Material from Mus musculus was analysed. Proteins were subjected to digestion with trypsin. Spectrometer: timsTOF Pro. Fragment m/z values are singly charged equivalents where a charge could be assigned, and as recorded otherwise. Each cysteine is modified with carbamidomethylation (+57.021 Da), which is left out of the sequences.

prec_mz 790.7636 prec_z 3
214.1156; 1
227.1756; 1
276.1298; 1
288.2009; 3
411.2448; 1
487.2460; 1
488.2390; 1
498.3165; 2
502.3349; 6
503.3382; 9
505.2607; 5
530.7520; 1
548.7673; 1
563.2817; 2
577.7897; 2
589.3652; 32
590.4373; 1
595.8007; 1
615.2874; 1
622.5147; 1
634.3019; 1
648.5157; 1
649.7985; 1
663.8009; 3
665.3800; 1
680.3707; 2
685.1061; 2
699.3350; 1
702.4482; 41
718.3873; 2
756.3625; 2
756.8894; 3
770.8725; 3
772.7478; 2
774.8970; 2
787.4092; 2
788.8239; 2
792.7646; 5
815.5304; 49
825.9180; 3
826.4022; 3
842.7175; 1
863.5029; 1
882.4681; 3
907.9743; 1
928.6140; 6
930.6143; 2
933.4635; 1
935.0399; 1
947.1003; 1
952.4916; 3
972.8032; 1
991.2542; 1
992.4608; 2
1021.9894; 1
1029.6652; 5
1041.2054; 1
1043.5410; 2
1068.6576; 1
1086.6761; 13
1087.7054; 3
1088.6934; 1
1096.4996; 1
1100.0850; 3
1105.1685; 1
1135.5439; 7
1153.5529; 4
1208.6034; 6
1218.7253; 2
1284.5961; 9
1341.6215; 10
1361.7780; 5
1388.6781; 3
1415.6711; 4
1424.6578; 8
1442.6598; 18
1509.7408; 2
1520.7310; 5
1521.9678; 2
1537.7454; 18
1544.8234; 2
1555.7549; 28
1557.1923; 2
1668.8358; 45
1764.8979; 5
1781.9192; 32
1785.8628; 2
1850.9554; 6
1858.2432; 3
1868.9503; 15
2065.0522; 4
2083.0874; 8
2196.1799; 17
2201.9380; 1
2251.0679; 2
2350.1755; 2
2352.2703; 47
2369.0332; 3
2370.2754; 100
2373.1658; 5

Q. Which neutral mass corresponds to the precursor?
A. 2369.269 Da, the result of (m/z minus 1.00728) times 3.

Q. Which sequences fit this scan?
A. QLTHSLGGGTGSGMGTLLISK[hydroxyisobutyryl]IR, 0.90

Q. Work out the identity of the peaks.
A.
227.1756 → int. LL
288.2009 → y2
502.3349 → y3
505.2607 → b11^2
548.7673 → b12^2
589.3652 → y4
680.3707 → b6
702.4482 → y5
815.5304 → y6
825.9180 → b18-H2O^2
826.4022 → b18-NH3^2
882.4681 → b19-H2O^2
928.6140 → y7
952.4916 → b10
992.4608 → b11-NH3
1029.6652 → y8
1068.6576 → y9-H2O
1086.6761 → y9
1135.5439 → b13-H2O
1153.5529 → b13
1284.5961 → b14
1341.6215 → b15
1361.7780 → y12
1424.6578 → b16-H2O
1442.6598 → b16
1537.7454 → b17-H2O
1555.7549 → b17
1668.8358 → b18
1764.8979 → b19-NH3
1781.9192 → b19
1850.9554 → b20-H2O
1868.9503 → b20
2065.0522 → b21-H2O
2083.0874 → b21
2196.1799 → b22
2370.2754 → prec

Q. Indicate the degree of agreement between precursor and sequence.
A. Theory gives m/z 790.7652; the error is then -2.0 ppm.

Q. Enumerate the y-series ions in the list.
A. y2, y3, y4, y5, y6, y7, y8, y9 and y12.

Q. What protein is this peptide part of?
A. Tubulin beta-4A chain (Tubb4a, Q9D6F9), residues 134 to 156; number of other genes with the same peptide: 5.

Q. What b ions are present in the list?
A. b6, b10, b11, b12, b13, b14, b15, b16, b17, b18, b19, b20, b21 and b22.